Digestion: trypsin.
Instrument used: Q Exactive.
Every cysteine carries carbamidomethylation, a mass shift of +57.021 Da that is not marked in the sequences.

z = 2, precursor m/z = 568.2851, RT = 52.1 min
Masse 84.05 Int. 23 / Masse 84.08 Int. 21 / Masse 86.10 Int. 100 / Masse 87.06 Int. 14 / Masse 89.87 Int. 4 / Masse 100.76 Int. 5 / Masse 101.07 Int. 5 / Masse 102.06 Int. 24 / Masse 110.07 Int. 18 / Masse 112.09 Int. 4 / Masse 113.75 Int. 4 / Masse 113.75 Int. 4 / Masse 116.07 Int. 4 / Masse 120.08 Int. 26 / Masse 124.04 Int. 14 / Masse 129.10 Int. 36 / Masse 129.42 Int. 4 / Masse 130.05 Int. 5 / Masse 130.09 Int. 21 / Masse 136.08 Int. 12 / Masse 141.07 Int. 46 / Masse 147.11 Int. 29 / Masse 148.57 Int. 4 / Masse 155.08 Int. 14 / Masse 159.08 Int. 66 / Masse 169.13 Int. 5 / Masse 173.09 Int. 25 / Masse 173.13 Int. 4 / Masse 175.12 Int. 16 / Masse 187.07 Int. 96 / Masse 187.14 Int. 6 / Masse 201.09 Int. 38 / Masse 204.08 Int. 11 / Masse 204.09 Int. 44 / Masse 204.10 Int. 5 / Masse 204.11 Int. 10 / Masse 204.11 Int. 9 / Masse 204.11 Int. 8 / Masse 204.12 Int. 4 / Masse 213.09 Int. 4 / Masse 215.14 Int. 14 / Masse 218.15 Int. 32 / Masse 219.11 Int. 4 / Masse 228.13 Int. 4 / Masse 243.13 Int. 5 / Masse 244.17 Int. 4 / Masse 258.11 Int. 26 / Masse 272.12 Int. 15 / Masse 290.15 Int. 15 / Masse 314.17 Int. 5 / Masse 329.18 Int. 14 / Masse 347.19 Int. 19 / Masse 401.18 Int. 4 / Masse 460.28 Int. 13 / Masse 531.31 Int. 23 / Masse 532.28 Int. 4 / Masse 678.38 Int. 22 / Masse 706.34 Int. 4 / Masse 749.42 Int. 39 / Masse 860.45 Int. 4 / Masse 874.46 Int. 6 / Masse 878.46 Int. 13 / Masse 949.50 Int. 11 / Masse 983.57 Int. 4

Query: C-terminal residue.
Lysine (K).

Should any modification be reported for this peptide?
Negative.

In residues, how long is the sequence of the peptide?
The peptide has 11 residues.

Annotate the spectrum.
84.05 E-H2O immonium
84.08 K-NH3 immonium
86.10 L/I immonium
102.06 E immonium
120.08 F immonium
129.10 y1-H2O
130.09 y1-NH3
147.11 y1
159.08 a2
173.09 internal EA-CO
187.07 b2
201.09 internal EA
215.14 internal IE-CO
218.15 y2
219.11 internal AF
243.13 internal IE
258.11 b3
272.12 internal AEA
290.15 internal AFA
314.17 internal AIE
329.18 y3-H2O
347.19 y3
460.28 y4
531.31 y5
678.38 y6
749.42 y7
860.45 y8-H2O
878.46 y8
949.50 y9

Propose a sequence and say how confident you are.
GEAEAFAIEAK (near certain)

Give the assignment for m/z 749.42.
m/z 749.42 is due to y7, that is, the last 7 residues (AFAIEAK), charge 1+.

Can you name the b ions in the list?
b2 and b3.

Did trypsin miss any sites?
The peptide contains none.